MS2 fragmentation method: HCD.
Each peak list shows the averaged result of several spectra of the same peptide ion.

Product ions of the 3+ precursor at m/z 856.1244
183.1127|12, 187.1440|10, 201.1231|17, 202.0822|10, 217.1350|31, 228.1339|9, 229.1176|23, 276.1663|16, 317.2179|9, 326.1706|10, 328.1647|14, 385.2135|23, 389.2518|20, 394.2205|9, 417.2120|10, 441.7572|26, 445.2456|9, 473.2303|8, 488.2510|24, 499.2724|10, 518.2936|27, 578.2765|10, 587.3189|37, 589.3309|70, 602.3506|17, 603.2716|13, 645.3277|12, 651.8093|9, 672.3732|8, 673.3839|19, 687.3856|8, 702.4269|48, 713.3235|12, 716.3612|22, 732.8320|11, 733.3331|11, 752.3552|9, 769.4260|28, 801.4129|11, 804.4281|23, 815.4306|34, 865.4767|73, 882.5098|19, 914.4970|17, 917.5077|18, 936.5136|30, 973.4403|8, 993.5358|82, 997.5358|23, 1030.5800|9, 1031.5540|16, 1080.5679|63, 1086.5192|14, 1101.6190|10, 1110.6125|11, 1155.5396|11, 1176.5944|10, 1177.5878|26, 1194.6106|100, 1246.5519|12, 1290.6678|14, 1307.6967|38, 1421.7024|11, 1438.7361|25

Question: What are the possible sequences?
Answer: IDPFTAAVVTIMINSGAYIAEITR, 0.99

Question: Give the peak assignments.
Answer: 201.12 a2, 202.08 internal NS, 228.13 internal IN, 229.12 b2, 276.17 y2, 326.17 b3, 389.25 y3, 417.21 internal PFTA, 445.25 internal VTIM, 488.25 internal PFTAA, 518.29 y4, 587.32 internal PFTAAV, 589.33 y5, 645.33 b6, 716.36 b7, 815.43 b8, 865.48 y7, 914.50 b9, 936.51 y8, 993.54 y9, 997.54 b10-H2O, 1080.57 y10, 1110.61 b11-H2O, 1176.59 y11-H2O, 1177.59 y11-NH3, 1194.61 y11, 1290.67 y12-NH3, 1307.70 y12, 1421.70 y13-NH3, 1438.74 y13

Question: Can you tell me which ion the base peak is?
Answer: Assignment for m/z 1194.6106: y11, i.e. the last 11 residues (NSGAYIAEITR), charge 1+.

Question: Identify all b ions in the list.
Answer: b2, b3, b6, b7, b8 and b9.